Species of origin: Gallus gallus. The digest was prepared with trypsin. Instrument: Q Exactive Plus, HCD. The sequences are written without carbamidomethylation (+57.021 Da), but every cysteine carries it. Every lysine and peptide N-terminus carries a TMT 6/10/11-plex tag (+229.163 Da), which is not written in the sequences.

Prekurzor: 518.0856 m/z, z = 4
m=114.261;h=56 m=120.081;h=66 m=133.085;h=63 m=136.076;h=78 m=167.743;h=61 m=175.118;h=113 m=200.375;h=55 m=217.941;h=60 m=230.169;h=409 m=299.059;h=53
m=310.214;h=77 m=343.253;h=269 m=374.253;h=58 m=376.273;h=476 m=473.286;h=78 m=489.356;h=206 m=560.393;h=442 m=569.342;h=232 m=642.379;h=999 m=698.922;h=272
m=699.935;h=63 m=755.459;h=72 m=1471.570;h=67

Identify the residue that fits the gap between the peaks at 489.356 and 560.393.
gap=71.037; residue=alanine (A); residue mass=71.037

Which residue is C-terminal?
Lysine, written K.

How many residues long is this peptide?
12 residues long.

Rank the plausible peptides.
LPELEKDLIALK
Probability: 99%
Alternatives: none in contention

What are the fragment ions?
[(230.169, "tag ion"), (343.253, "b1"), (376.273, "y1"), (473.286, "int KD"), (489.356, "y2"), (560.393, "y3"), (569.342, "b3"), (642.379, "b7^2"), (698.922, "b8^2"), (755.459, "b9^2")]